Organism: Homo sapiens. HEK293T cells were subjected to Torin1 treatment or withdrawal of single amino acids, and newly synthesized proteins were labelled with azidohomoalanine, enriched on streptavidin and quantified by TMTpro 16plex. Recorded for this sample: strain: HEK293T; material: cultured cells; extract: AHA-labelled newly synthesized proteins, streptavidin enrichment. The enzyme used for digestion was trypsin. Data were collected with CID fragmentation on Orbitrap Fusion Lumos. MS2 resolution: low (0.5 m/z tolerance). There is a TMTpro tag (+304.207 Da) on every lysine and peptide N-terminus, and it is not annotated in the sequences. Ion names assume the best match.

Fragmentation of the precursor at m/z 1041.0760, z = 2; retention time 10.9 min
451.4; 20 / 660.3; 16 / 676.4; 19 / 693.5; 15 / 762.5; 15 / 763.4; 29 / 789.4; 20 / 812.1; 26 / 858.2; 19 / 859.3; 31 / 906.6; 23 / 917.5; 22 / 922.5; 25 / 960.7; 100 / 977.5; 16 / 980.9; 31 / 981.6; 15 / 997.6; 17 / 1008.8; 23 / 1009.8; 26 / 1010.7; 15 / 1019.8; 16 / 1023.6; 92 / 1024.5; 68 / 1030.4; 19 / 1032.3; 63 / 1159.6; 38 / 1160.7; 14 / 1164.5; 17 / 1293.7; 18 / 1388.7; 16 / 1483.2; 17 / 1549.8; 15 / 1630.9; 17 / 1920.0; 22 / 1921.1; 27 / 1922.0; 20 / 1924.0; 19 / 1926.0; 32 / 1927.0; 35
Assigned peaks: 451.4 -> y(1) | 660.3 -> b(3) | 676.4 -> y(3)-NH3 | 693.5 -> y(3) | 917.5 -> b(5) | 922.5 -> y(5) | 1032.3 -> precursor-H2O^2+ | 1159.6 -> b(7) | 1160.7 -> b(7) isotope | 1164.5 -> y(7) | 1293.7 -> y(8) | 1388.7 -> b(9) | 1549.8 -> y(10) | 1630.9 -> b(11)
First choice: NLQQELETQNQK
Confidence: confident, 99%
Elemental formula: C76[13C]14H151N21[15N]4O30 | Theoretical neutral mass: 2080.1410 Da | Cleavages seen: 7 of 11 | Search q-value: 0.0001 | Protein: Kinesin-like protein KIF23 (KIF23, Q02241) | Position in protein: 588-599 | Protein's organism: Homo sapiens | Observed mass: 2080.137 Da | Stretches of unproven order: N1-L2, L6-E7, T8-Q9, N10-Q11